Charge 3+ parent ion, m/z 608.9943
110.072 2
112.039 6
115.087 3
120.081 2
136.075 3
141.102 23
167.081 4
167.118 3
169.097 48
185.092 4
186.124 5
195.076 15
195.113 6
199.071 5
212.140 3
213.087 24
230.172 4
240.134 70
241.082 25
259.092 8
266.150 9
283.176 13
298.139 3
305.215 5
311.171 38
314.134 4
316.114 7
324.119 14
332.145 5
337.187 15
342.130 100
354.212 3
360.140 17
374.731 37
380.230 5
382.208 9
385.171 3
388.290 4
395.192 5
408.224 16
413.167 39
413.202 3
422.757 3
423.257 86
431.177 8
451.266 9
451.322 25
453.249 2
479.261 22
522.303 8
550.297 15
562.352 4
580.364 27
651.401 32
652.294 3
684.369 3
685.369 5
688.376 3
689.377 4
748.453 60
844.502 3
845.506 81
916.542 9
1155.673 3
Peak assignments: y(1) 451.322, y(2) 580.364, y(3) 651.401, y(4) 748.453, y(4)(2+) 374.731, y(5) 845.506, y(5)(2+) 423.257, y(6) 916.542, y(9) 1155.673, b(2) 259.092, b(3) 360.140, b(4) 431.177, y(2)-H2O 562.352, b(2)-H2O 241.082, b(3)-H2O 342.130, b(4)-H2O 413.167, b(7)-H2O 652.294, a(3) 332.145, internal AP-CO 141.102, internal PP-CO 167.118, internal AP 169.097, internal PP 195.113, internal APA 240.134, internal APP 266.150, internal PAE 298.139, internal APAA 311.171, internal PAAP 337.187, internal PPAE 395.192, internal PAAPA 408.224, internal PAAPAA 479.261, whole tag 305.215
Assignment: (ac)-SETAPAAPAAAPPAEK(tmtpro) (99%)
Mods: acetylation on the N-terminus and a TMTpro tag on K16 | Molecular formula: C74[13C]7H130N18[15N]2O27 | Precursor error: +1.1 ppm | Bonds covered: 10 of 15 | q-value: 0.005 | Taxon: Homo sapiens | Order not fixed by the main ion series: S1-E2, P5-A7, P8-A10

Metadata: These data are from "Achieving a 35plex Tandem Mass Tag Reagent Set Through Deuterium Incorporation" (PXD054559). Source species: Homo sapiens. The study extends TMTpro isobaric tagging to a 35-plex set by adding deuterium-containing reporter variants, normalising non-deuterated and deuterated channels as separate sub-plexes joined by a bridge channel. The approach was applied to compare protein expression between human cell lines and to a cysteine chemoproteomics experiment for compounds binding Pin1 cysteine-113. Experimental condition: material: cells. For digestion, trypsin was used. Fragmentation was carried out by HCD.